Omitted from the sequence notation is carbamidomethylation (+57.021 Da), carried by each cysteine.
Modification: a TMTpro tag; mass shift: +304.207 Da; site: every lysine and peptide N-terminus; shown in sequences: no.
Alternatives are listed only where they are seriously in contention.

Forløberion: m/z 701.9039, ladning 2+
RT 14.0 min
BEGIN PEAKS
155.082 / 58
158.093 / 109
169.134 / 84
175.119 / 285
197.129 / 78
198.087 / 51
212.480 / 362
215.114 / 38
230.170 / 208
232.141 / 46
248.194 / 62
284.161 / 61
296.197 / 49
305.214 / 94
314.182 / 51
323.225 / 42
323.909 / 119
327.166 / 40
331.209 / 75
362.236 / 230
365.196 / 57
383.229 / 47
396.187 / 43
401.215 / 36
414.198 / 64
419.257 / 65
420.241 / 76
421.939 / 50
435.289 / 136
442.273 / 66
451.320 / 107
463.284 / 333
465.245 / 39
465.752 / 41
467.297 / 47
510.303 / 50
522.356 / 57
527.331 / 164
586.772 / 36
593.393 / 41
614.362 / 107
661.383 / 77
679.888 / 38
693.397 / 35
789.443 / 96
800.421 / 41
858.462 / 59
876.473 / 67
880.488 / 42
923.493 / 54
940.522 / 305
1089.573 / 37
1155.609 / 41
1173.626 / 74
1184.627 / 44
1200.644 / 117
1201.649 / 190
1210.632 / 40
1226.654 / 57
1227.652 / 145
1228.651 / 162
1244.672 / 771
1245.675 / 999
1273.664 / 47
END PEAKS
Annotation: [(175.119, "y1 +R"), (232.141, "y2 +G"), (331.209, "y3 +V"), (527.331, "y5 +PV"), (614.362, "y6 +S"), (940.522, "y9 +PTQ"), (362.236, "b1 +G"), (463.284, "b2 +T"), (661.383, "b4 +PT"), (789.443, "b5 +Q"), (876.473, "b6 +S"), (158.093, "y1-NH3"), (215.114, "y2-NH3"), (314.182, "y3-NH3"), (510.303, "y5-NH3"), (923.493, "y9-NH3"), (858.462, "b6-H2O"), (435.289, "a2"), (284.161, "internal SPV"), (296.197, "internal PVV"), (327.166, "internal PTQ"), (383.229, "internal SPVV"), (414.198, "internal PTQS"), (305.214, "intact tag")]
Candidate peptides:
* GTPTQSPVVGR (0.99)
Molecular formula: C54[13C]7H104N16[15N]2O19; Calculated monoisotopic mass: 1401.7901 Da; Matched intensity: 36%; Backbone bonds with an ion: 8 of 10; Observed mass: 1401.793 Da; Residues whose order the peaks leave open: P3-T4, P7-V8

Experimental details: Sampled organism(s): Rattus norvegicus. Sample details: material: whole brain. Digested with trypsin. MS2 spectra: HCD, acquired on Orbitrap Fusion.